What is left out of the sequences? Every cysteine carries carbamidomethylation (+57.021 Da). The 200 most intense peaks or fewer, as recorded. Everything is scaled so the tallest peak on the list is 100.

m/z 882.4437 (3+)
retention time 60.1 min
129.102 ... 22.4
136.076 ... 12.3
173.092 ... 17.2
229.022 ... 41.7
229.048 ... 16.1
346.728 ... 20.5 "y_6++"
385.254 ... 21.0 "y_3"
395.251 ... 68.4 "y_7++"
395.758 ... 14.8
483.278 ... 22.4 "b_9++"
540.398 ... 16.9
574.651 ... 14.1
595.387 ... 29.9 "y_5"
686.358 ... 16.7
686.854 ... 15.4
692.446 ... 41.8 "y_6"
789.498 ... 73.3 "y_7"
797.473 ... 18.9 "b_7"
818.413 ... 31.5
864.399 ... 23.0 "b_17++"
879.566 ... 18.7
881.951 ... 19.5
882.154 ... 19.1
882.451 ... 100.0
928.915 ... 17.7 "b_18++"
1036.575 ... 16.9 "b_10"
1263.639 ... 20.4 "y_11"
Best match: KIVRGDQPAASGDSDDDEPPPLPRL (0.90)
Formula: C112H181N33O41 | Theoretical neutral mass: 2644.3093 Da | Precursor error: -0.0 ppm | Bonds covered: 9 of 24 | From protein: Membrane-associated progesterone receptor component 1 (PGRMC1, O00264) | Residues: 44-68 | Species: Homo sapiens | Neutral mass: 2644.309 Da | Stretches of unproven order: K1-Q7, P8-A9, S11-S14, P21-L22, P23-L25

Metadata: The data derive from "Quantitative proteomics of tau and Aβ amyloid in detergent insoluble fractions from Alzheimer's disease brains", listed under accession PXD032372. organism=Homo sapiens. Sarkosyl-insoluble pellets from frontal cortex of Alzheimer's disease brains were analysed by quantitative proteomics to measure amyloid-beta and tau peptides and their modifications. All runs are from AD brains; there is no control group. Sample details: material: frontal cortex; clinical group: Alzheimer's disease. Peptides were produced with Lys-N as the protease. Spectra from Orbitrap Eclipse, fragmentation method HCD.